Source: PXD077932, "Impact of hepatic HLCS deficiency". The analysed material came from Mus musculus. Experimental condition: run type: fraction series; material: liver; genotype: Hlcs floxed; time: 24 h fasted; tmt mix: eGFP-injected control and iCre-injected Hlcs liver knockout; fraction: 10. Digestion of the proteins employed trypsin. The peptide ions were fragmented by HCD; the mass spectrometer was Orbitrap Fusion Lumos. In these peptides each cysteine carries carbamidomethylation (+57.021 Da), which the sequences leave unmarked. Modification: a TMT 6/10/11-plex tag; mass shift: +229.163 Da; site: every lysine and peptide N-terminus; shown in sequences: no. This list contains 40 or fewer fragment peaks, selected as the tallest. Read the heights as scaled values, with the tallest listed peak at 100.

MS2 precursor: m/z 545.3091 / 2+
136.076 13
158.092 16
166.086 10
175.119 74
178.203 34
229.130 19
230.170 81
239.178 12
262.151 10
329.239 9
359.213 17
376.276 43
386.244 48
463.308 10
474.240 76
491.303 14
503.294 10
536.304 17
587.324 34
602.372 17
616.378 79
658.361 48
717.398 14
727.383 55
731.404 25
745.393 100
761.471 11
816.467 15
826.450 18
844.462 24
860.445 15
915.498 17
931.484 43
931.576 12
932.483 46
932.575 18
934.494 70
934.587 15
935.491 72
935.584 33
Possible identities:
1) EDIASVAR 0.99
PTMs: only the fixed ones | Elemental formula: C43[13C]4H81N12[15N]O16 | Mass error: +0.7 ppm | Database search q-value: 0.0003 | Source protein: Dihydroorotate dehydrogenase (quinone), mitochondrial (Dhodh, O35435) | Position in protein: 265-272 | Species: Mus musculus | Order not shown by the fragments: none
What each peak is: b5 = 745.393; tag ion = 230.170; y6 = 616.378; b2 = 474.240; y1 = 175.119; b5-H2O = 727.383; b4 = 658.361; b3 = 587.324; y7 = 731.404; b6 = 844.462; y2-NH3 = 229.130; b6-H2O = 826.450; b7 = 915.498; precursor-H2O++ = 536.304; b1 = 359.213; y1-NH3 = 158.092; a6 = 816.467; a5 = 717.398; y5 = 503.294